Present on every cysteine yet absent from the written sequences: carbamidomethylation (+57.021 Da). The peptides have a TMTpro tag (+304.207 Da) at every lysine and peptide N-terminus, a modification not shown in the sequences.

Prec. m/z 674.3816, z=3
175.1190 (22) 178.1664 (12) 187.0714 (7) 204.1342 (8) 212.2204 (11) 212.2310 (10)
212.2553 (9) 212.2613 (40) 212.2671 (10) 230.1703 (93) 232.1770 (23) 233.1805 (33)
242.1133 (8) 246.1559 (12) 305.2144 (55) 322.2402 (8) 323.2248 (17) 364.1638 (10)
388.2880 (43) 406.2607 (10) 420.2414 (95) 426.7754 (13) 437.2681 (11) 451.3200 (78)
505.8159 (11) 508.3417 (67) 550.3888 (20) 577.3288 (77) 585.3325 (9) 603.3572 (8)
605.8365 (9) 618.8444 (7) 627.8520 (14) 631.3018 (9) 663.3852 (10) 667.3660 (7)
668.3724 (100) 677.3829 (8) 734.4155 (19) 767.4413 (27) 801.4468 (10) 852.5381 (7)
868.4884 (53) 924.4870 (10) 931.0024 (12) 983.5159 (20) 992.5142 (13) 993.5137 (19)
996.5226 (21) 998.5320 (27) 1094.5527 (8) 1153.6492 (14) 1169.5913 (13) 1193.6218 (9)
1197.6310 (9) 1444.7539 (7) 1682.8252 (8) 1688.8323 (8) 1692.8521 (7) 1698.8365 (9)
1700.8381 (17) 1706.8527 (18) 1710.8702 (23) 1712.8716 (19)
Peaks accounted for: 451.3200 -> y1 | 508.3417 -> y2 | 668.3724 -> y3 | 767.4413 -> y4 | 868.4884 -> y5 | 983.5159 -> y6 | 1169.5913 -> y7 | 801.4468 -> y8^2+ | 420.2414 -> b1 | 852.5381 -> b2 | 426.7754 -> b2^2+ | 1153.6492 -> b4 | 577.3288 -> b4^2+ | 627.8520 -> b5^2+ | 677.3829 -> b6^2+ | 618.8444 -> b5-18^2+ | 734.4155 -> internal-KWD | 305.2144 -> tag ion
Interpretation: DKWDTVCGK - 0.99
Modifications: only the fixed ones
Molecular formula: C71[13C]21H148N16[15N]6O25S
Calculated monoisotopic mass: 2020.1233 Da
Share of listed intensity explained: 48%
Bonds covered: 8 of 8
Protein match: Microtubule-actin cross-linking factor 1 (Macf1, D3ZHV2)
Protein positions: 4682-4690
Organism: Rattus norvegicus
Measured neutral mass: 2020.123 Da

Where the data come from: Organism(s): Rattus norvegicus. The sample: material: whole brain. Protein digestion was performed with trypsin. The measurements used Orbitrap Fusion as the mass spectrometer and HCD for fragmentation.